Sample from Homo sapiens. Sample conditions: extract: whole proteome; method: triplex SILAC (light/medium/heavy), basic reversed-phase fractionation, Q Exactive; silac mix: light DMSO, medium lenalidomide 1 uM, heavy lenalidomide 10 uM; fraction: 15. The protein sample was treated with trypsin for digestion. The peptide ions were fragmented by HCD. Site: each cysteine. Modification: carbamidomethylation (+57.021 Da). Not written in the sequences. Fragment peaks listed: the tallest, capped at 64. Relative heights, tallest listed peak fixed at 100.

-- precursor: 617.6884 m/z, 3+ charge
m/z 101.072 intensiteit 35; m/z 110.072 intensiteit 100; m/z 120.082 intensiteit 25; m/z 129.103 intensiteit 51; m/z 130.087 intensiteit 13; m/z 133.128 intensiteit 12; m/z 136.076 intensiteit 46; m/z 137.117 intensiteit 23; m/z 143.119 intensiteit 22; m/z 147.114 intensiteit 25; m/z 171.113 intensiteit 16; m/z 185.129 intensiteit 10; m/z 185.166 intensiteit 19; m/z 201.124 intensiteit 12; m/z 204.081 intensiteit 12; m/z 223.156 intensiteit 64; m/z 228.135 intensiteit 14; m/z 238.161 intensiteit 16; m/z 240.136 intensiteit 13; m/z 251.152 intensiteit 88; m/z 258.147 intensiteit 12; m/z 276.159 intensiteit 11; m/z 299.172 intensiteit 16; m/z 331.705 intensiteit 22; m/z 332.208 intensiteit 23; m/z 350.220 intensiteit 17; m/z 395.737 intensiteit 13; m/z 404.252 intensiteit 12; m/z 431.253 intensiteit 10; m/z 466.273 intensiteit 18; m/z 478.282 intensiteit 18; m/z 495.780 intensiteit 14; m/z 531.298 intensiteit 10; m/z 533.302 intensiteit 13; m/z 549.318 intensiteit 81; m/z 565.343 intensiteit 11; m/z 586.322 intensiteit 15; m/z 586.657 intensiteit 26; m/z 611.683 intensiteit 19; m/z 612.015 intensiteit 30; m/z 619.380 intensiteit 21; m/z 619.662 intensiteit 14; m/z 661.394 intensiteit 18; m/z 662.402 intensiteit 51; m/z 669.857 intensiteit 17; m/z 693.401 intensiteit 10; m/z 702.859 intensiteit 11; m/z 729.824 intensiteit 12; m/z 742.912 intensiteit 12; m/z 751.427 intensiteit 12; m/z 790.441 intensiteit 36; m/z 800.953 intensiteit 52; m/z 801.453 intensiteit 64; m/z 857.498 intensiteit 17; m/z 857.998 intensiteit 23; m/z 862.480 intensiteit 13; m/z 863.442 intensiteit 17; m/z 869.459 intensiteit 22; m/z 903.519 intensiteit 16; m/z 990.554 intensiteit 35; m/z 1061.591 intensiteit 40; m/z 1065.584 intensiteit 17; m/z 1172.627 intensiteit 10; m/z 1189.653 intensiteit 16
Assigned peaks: 147.114 -> y1 +K; 276.159 -> y2 +E; 404.252 -> y3 +K; 533.302 -> y4 +E; 661.394 -> y5 +K; 790.441 -> y6 +E; 903.519 -> y7 +L; 990.554 -> y8 +S; 495.780 -> y8++; 1061.591 -> y9 +A; 531.298 -> y9++; 1189.653 -> y10 +Q; 751.427 -> y13++ +QAL; 800.953 -> y14++ +V; 857.498 -> y15++ +L; 251.152 -> b2 +HL; 350.220 -> b3 +V; 478.282 -> b4 +Q; 549.318 -> b5 +A; 662.402 -> b6 +L; 331.705 -> b6++; 395.737 -> b7++ +Q; 431.253 -> b8++ +A; 129.103 -> y1-H2O; 130.087 -> y1-NH3; 258.147 -> y2-H2O; 1172.627 -> y10-NH3; 586.322 -> y10-H2O++; 742.912 -> y13-NH3++; 332.208 -> b3-H2O; 223.156 -> a2; 611.683 -> precursor-H2O+++; 612.015 -> precursor-NH3+++; 185.129 -> int(AL); 201.124 -> int(SL); 228.135 -> int(VQ); 299.172 -> int(VQA); 101.072 -> imm Q; 110.072 -> imm H; 801.453 -> y14++ isotope; 857.998 -> y15++ isotope
Ranked matches:
1. HLVQALQASLEKEKEK, probability 0.99
Mods: none
Molecular formula: C81H139N23O26
Precursor error: +9.3 ppm
Matched intensity: 74%
Bond coverage: 15 of 15
Protein match: Golgin subfamily A member 3 (GOLGA3, Q08378)
Position in protein: 1172-1187
Taxon: Homo sapiens